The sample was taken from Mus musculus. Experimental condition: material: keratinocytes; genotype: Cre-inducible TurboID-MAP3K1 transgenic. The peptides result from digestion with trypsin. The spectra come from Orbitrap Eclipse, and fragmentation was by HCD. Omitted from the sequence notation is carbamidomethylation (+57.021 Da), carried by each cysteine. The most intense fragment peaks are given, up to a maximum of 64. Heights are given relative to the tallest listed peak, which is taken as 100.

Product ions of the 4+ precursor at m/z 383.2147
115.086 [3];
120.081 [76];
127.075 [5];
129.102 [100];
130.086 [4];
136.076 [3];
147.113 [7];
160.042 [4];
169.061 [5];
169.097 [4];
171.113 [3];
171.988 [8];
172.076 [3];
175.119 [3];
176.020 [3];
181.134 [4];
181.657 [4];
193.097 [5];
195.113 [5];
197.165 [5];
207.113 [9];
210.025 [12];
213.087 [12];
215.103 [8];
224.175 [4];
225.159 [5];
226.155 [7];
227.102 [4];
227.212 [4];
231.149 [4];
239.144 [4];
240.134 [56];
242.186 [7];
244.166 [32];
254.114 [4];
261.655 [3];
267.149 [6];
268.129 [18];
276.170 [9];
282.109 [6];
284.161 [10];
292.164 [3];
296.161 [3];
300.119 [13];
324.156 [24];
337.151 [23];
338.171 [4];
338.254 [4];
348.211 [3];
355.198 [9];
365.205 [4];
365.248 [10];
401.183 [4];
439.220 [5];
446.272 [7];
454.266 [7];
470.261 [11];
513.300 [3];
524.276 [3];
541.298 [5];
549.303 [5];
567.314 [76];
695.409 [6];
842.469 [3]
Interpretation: KLPDSFFKPPEPK (confidence 0.99)
PTMs: none
Formula: C74H112N16O19
Calculated mass: 1528.8290 Da
Matched intensity: 60%
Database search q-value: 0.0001
Protein match: Transcriptional coactivator YAP1 (Yap1, P46938)
Species: Mus musculus
Peak identities: imm(F) = 120.081, y1-18 = 129.102, y1-17 = 130.086, y1 = 147.113, b2-18 = 224.175, b2-17 = 225.159, y2-18 = 226.155, b2 = 242.186, y2 = 244.166, internal PDS-18 = 282.109, y5^2 = 284.161, internal PDS = 300.119, internal PPE = 324.156, y6^2 = 348.211, y3-18 = 355.198, b4 = 454.266, y4 = 470.261, a5 = 513.300, b5-17 = 524.276, b5 = 541.298, y5-18 = 549.303, y5 = 567.314, y6 = 695.409, y7 = 842.469